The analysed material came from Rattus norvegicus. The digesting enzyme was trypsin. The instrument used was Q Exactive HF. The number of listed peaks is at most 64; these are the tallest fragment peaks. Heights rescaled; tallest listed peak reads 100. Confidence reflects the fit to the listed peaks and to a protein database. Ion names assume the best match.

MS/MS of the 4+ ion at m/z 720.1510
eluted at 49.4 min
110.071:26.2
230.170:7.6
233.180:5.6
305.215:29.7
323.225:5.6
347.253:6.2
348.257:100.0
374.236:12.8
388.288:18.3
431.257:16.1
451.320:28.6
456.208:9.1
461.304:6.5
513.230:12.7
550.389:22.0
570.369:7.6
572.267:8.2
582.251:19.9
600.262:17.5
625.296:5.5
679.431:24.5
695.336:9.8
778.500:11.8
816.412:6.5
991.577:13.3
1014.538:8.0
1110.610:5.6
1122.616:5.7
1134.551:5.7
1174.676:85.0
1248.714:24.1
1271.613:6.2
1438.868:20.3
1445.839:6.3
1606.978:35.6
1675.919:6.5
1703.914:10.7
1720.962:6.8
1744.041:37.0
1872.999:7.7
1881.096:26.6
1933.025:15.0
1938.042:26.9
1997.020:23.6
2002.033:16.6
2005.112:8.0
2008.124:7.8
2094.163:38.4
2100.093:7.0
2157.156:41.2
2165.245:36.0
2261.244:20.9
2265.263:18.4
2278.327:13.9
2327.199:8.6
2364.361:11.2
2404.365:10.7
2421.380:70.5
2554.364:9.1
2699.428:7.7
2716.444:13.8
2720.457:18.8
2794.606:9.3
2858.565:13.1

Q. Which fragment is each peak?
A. 451.320 (y1 +K[TMTpro]), 550.389 (y2 +V), 679.431 (y3 +E), 778.500 (y4 +V), 1174.676 (y9), 1606.978 (y10 +K[TMTpro]), 1744.041 (y11 +H), 1881.096 (y12 +H), 2165.245 (y15 +GNI), 2278.327 (y16 +L), 456.208 (b1 +[TMTpro]-C[Trioxidation]), 513.230 (b2 +G), 600.262 (b3 +S), 1134.551 (b8), 1271.613 (b9 +H), 1703.914 (b10 +K[TMTpro]), 2100.093 (b15), 2404.365 (y18-H2O), 582.251 (b3-H2O), 695.336 (b4-H2O), 572.267 (a3), 1675.919 (a10), 110.071 (imm H), 305.215 (tag ion)

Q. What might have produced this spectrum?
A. [TMTpro]-C[Trioxidation]GSLGNIHHK[TMTpro]PGGGQVEVK[TMTpro] - fairly high, 90%

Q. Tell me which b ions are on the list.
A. b1, b2, b3, b8, b9, b10 and b15.

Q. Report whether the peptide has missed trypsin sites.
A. Missed cleavages: none.

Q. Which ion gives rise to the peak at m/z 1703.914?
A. That's b10 at m/z 1703.914, in other words the first 10 residues (CGSLGNIHHK), charge 1+.

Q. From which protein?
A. Microtubule-associated protein tau (Mapt, P19332), residues 633 to 651 (shared; other genes: 1).